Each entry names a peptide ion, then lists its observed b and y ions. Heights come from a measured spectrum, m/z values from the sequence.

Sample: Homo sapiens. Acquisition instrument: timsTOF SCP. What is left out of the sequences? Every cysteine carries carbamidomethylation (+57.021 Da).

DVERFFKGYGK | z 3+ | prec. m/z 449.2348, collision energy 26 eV
215.103	402	b2+
350.195	635	y6++
367.198	132	y3+
424.219	346	y4+
490.253	346	b8++
500.246	396	b4+
501.780	371	y8++
552.314	427	y5+
566.301	999	y9++
571.785	333	b9++
615.835	415	y10++
647.315	358	b5+
699.382	283	y6+
794.383	220	b6+
922.478	302	b7+

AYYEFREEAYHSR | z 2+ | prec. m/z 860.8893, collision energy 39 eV
399.210	763	y3+
527.214	999	b4+
633.310	345	y5+
891.396	363	y7+
1323.608	618	y10+

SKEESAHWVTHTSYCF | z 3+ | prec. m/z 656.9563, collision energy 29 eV
326.117	588	y2+
489.180	788	y3+
527.751	843	b9++
561.251	389	b5+
632.289	422	b6+
669.290	655	y10++
677.260	533	y5+
697.328	366	b12++
704.809	810	y11++
740.844	688	b13++
822.376	100	b14++
877.367	411	y14++
902.391	999	b15++
915.367	400	y7+
955.427	444	b8+
1054.495	721	b9+

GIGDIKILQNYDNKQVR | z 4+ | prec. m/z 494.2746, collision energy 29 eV
265.674	486	y4++
274.187	513	y2+
322.696	639	y5++
343.161	540	b4+
380.209	378	y6++
402.246	720	y3+
405.758	450	b8++
461.741	936	y7++
518.762	450	y8++
530.341	999	y4+
582.791	423	y9++
584.340	504	b6+
608.340	684	b11++
639.333	747	y10++
644.384	288	y5+
695.875	621	y11++
697.424	369	b7+
759.411	828	y6+
759.923	855	y12++
922.474	207	y7+
1036.517	639	y8+
1164.576	81	y9+

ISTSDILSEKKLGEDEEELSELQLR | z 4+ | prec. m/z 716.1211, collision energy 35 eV
201.123	33	b2+
288.203	182	y2+
389.203	192	b4+
416.262	211	y3+
504.230	390	b5+
529.346	397	y4+
601.835	65	b11++
617.314	107	b6+
658.377	176	b12++
658.388	215	y5+
686.888	195	b13++
745.420	999	y6+
773.865	153	y13++
808.923	342	b15++
858.504	218	y7+
894.455	231	y15++
987.547	176	y8+
1002.486	29	b18++
1102.544	228	b20++

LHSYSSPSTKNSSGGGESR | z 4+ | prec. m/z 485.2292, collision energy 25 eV
251.150	779	b2+
262.151	559	y2+
338.182	509	b3+
391.194	529	y3+
448.215	380	y4+
501.246	420	b4+
505.237	589	y5+
540.257	999	y11++
544.772	529	b10++
562.258	529	y6+
583.773	829	y12++
588.278	360	b5+
632.300	599	y13++
649.290	490	y7+
675.310	460	b6+
736.322	120	y8+
850.365	619	y9+
859.394	280	b8+
960.442	659	b9+
978.460	240	y10+